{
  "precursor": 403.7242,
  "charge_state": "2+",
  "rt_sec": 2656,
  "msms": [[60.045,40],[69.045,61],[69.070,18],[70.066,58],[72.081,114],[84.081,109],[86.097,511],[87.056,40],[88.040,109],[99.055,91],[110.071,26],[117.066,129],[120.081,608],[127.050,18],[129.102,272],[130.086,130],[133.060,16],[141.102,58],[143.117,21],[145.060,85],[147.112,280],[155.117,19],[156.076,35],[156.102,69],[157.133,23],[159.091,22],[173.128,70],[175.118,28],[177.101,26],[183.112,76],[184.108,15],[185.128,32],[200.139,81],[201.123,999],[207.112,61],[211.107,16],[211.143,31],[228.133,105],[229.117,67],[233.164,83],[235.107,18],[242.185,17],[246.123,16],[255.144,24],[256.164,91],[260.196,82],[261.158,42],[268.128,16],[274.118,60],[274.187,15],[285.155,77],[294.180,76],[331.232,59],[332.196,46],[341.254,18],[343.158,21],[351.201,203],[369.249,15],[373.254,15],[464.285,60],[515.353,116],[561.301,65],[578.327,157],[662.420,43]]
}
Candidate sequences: {"DINIGFK": 0.98}
PTMs: none
Formula: C37H59N9O11
Calculated mass: 805.4334 Da
Intensity explained: 66%
Bonds covered: 5 of 6
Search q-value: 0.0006
Protein match: Uncharacterized protein (PTTT1_LOCUS8415, A0A8J9SQ22)
Location: 64-70
Precursor neutral mass: 805.434 Da
Peak annotations: y1 = 147.112; y2 = 294.180; y3 = 351.201; y4 = 464.285; y5 = 578.327; b2 = 229.117; b3 = 343.158; y1-H2O = 129.102; y1-NH3 = 130.086; y5-NH3 = 561.301; b2-H2O = 211.107; a1 = 88.040; a2 = 201.123; internal-IN-CO = 200.139; internal-IN = 228.133; internal-NIG = 285.155; immonium K-NH3 = 84.081; immonium L/I = 86.097; immonium N = 87.056; immonium F = 120.081

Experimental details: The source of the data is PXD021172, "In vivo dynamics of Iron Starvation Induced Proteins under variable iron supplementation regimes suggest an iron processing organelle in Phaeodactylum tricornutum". Organism: Phaeodactylum tricornutum. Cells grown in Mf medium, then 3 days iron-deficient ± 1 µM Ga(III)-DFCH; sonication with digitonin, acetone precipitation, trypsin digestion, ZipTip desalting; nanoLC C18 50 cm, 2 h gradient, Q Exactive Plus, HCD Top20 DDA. Sample conditions: material: cells. Digestion protease: trypsin. Acquisition instrument: Q Exactive Plus.